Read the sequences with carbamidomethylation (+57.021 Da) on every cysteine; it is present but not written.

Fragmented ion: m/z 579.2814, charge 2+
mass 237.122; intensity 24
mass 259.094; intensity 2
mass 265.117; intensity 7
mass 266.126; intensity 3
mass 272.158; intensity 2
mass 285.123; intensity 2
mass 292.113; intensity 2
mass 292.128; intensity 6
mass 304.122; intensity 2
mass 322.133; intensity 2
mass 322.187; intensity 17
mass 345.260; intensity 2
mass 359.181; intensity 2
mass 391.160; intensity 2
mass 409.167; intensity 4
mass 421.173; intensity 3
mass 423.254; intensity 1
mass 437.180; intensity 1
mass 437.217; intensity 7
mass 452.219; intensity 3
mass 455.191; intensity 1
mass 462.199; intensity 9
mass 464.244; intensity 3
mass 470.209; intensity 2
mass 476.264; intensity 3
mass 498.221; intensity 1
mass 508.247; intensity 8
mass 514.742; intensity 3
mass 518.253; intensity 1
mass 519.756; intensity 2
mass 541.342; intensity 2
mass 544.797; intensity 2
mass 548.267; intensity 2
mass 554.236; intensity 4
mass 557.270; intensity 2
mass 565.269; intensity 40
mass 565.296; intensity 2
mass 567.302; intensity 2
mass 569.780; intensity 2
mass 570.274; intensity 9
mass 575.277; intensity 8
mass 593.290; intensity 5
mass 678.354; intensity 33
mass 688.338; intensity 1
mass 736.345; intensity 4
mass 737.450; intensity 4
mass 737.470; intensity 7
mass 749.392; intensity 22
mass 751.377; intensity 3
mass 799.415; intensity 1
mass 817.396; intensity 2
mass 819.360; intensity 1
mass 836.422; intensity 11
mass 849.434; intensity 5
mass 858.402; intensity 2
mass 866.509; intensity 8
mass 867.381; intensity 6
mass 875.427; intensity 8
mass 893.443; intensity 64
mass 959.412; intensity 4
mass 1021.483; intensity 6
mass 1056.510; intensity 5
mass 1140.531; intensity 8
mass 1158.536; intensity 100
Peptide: TYGSALGADFR, probability 99%
Formula: C51H76N14O17; Calculated monoisotopic mass: 1156.5513 Da; Explained intensity: 56%; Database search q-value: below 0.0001; From protein: UDP-N-acetylmuramoyl-L-alanyl-D-glutamate--2,6-diaminopimelate ligase (murE, B2UPL3); Location: 265-275; Protein's organism: Akkermansia muciniphila; Residues whose order the peaks leave open: F10-R11
Peak assignments: [(237.122, "a(2)"), (265.117, "b(2)"), (272.158, "int SAL"), (322.187, "y(2)"), (391.160, "b(4)-H2O"), (409.167, "b(4)"), (437.217, "y(3)"), (462.199, "b(5)-H2O"), (508.247, "y(4)"), (519.756, "y(10)-H2O^2"), (565.269, "y(5)"), (565.296, "a(6)"), (570.274, "precursor-H2O^2"), (575.277, "b(6)-H2O"), (593.290, "b(6)"), (678.354, "y(6)"), (749.392, "y(7)"), (836.422, "y(8)"), (875.427, "y(9)-H2O"), (893.443, "y(9)"), (1056.510, "y(10)")]

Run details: Sampled organism(s): Akkermansia muciniphila ATCC BAA-835. The sample: strain: ATCC BAA-835; treatment: monoculture; medium: BHI base medium; material: cell pellet; time: 24 h. Enzyme used for proteolysis: trypsin. Acquisition was done on timsTOF Pro.